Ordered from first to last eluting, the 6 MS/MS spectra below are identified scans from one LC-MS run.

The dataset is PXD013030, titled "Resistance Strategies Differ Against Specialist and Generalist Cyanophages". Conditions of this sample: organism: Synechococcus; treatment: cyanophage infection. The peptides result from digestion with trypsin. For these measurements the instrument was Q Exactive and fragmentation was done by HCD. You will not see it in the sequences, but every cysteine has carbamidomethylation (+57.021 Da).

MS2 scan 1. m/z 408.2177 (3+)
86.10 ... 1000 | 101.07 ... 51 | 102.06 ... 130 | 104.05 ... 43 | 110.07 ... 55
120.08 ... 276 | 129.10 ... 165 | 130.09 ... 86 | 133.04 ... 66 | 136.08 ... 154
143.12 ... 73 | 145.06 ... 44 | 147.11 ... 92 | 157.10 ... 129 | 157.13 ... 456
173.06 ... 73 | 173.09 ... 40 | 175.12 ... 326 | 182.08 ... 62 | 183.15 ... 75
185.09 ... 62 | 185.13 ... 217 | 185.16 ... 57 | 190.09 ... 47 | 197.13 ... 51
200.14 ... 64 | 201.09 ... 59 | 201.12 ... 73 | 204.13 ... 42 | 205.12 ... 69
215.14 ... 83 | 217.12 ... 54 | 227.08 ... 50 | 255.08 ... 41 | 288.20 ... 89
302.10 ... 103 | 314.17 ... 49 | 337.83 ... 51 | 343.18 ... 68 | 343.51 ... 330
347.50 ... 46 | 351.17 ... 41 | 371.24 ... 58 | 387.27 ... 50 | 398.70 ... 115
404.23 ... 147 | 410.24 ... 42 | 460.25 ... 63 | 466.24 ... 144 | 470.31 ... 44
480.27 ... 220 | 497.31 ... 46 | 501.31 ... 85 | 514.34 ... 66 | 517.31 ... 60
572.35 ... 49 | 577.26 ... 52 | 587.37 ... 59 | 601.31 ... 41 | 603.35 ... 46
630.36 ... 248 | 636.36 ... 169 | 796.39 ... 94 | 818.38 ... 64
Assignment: LAELCGVAPHR - 0.99
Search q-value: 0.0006
Fragment annotation:
86.10	imm L/I
102.06	imm E
110.07	imm H
133.04	imm C(cam)
157.13	a2
175.12	y1
185.13	b2
205.12	y3²⁺
314.17	b3
398.70	y7²⁺
480.27	y4
636.36	y6
796.39	y7

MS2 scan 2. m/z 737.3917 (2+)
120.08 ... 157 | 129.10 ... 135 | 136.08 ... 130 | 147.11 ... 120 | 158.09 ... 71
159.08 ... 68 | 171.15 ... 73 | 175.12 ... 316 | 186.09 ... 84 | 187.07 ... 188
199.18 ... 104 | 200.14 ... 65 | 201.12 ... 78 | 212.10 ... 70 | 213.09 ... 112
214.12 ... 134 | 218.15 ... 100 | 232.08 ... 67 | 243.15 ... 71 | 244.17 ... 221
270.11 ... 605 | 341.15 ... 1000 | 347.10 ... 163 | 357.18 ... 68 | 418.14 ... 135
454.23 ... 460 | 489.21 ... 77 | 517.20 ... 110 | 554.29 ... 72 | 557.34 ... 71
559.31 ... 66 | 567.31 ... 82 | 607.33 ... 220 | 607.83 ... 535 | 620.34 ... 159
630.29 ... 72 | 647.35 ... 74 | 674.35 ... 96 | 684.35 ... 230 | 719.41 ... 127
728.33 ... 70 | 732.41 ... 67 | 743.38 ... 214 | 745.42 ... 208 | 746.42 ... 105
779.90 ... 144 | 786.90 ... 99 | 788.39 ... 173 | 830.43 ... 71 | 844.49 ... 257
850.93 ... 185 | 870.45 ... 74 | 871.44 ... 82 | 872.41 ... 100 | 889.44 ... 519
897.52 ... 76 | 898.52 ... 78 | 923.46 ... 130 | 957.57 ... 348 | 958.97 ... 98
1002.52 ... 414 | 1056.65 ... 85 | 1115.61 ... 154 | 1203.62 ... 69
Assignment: ACDAVIVSTPTLAR - 0.99
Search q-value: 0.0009
Fragment annotation:
158.09	y1-NH3
175.12	y1
232.08	b2
347.10	b3
418.14	b4
489.21	a5
517.20	b5
557.34	y5
630.29	b6
745.42	y7
844.49	y8
957.57	y9
1056.65	y10

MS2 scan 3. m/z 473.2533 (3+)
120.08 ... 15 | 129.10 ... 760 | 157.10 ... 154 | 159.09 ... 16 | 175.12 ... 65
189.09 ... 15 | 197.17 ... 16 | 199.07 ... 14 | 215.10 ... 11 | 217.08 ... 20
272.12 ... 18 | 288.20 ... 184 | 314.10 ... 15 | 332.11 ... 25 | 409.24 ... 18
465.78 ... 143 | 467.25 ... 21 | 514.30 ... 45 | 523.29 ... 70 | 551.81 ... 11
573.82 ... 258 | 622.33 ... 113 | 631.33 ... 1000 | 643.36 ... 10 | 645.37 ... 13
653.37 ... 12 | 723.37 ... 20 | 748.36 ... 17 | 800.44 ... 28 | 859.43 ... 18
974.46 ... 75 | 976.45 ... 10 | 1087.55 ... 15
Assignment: GVDTDLFRPELR - 0.99
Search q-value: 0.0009
Fragment annotation:
120.08	imm F
129.10	a2
157.10	b2
175.12	y1
189.09	DT-CO internal
199.07	DT-H2O internal
215.10	VD internal
217.08	DT internal
272.12	b3
288.20	y2
314.10	DTD-H2O internal
332.11	DTD internal
409.24	y6²⁺
465.78	y7²⁺
467.25	p-H2O³⁺
514.30	y4
523.29	y8²⁺
573.82	y9²⁺
622.33	b11²⁺
631.33	y10²⁺
653.37	y5-NH3
800.44	y6-NH3

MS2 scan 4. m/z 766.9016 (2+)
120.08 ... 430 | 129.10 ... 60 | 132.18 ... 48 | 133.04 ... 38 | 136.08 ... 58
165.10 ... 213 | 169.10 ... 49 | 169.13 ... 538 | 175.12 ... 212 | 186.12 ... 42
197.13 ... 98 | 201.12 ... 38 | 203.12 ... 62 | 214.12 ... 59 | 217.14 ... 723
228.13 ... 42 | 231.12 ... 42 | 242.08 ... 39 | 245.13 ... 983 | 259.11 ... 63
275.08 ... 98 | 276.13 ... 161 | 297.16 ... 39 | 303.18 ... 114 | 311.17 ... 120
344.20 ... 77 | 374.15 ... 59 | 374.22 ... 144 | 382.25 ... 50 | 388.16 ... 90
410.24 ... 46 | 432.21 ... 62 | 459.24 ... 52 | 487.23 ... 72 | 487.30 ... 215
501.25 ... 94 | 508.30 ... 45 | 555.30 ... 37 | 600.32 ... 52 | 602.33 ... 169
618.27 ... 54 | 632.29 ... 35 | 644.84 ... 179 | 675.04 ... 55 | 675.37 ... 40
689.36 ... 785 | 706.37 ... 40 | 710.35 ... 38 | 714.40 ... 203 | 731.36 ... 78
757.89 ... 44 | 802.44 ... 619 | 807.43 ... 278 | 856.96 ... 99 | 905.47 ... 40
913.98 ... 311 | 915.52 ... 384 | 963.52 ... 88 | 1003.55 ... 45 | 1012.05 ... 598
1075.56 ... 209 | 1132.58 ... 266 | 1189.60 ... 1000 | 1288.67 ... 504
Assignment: LMVGGCLLSDLAQR - 0.99
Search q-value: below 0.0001
Fragment annotation:
133.04	imm C(cam)
175.12	y1
201.12	LS internal
203.12	MV-CO internal
214.12	VGG internal
217.14	a2
231.12	MV internal
245.13	b2
275.08	GGC internal
303.18	y2
344.20	b3
374.15	VGGC internal
374.22	y3
388.16	GGCL internal
487.30	y4
602.33	y5
618.27	b6
644.84	y12²⁺
689.36	y6
710.35	y13²⁺
731.36	b7
757.89	p-H2O²⁺
802.44	y7
915.52	y8
1075.56	y9
1132.58	y10
1189.60	y11
1288.67	y12

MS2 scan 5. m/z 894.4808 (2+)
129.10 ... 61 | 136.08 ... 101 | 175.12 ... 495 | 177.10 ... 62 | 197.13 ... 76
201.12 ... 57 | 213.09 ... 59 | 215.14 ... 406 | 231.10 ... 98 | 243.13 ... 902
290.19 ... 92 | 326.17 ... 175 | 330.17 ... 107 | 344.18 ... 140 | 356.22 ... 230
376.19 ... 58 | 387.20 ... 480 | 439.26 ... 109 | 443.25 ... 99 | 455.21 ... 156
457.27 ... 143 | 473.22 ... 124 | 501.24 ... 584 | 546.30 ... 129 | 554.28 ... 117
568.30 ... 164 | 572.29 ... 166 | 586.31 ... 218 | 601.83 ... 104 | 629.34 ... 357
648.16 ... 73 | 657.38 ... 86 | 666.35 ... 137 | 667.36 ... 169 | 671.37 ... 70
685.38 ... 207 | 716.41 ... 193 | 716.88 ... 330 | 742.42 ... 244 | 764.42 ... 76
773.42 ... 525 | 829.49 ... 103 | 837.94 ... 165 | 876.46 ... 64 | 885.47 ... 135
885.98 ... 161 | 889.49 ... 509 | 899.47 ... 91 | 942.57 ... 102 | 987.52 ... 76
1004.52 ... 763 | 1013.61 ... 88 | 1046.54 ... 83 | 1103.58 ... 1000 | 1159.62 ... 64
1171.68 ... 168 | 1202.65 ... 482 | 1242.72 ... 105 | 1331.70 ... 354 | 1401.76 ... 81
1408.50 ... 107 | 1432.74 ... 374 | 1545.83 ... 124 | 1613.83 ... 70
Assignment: LELTEVVDFLKNPDR - 0.99
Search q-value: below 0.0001
Fragment annotation:
175.12	y1
213.09	PD internal
215.14	a2
231.10	TE internal
243.13	b2
326.17	ELT-H2O internal
330.17	TEV internal
344.18	ELT internal
356.22	b3
387.20	y3
439.26	b4-H2O
443.25	LTEV internal
457.27	b4
473.22	ELTE internal
501.24	y4
568.30	b5-H2O
586.31	b5
601.83	y10²⁺
629.34	y5
657.38	a6
666.35	y11²⁺
667.36	b6-H2O
685.38	b6
716.88	y12²⁺
742.42	y6
773.42	y13²⁺
837.94	y14²⁺
885.47	p-H2O²⁺
885.98	p-H2O²⁺+i
889.49	y7
899.47	b8
1004.52	y8
1046.54	b9
1103.58	y9
1159.62	b10
1202.65	y10
1331.70	y11
1401.76	b12
1432.74	y12
1545.83	y13
1613.83	b14

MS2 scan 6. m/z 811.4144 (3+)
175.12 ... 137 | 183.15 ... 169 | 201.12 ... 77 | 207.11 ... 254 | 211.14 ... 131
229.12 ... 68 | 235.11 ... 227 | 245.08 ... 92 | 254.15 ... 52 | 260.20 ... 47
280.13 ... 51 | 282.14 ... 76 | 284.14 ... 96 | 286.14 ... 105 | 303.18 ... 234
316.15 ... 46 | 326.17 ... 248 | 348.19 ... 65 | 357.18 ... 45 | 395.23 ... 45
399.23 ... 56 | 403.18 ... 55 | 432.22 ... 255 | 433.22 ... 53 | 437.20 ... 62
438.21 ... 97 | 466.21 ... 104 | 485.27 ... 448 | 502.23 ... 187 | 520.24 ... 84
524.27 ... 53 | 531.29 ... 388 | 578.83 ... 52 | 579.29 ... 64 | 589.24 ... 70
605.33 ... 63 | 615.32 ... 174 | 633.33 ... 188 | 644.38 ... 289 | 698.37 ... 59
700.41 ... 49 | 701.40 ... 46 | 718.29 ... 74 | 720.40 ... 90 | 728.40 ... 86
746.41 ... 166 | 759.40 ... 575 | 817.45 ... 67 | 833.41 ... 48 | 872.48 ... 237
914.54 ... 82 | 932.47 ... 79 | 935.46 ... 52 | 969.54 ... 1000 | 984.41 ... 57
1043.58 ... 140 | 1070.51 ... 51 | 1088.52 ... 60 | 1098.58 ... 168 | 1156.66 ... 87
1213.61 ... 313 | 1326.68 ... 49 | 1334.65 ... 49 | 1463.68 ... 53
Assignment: SFLGDLIADSSLDEPLDIVEQR - 0.99
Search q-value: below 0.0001
Fragment annotation:
175.12	y1
183.15	PL-CO internal
201.12	SL internal
207.11	a2
211.14	PL internal
229.12	DL internal
235.11	b2
245.08	DE internal
286.14	LGD internal
303.18	y2
316.15	SLD internal
326.17	PLD internal
348.19	b3
357.18	VEQ internal
399.23	LGDL internal
403.18	DSSL internal
432.22	y3
485.27	y8²⁺
502.23	b5-H2O
520.24	b5
531.29	y4
605.33	a6
615.32	b6-H2O
633.33	b6
644.38	y5
698.37	y12-H2O²⁺
728.40	b7-H2O
746.41	b7
759.40	y6
817.45	b8
872.48	y7
932.47	b9
969.54	y8
1088.52	b11-H2O
1098.58	y9
1213.61	y10
1326.68	y11
1334.65	b13
1463.68	b14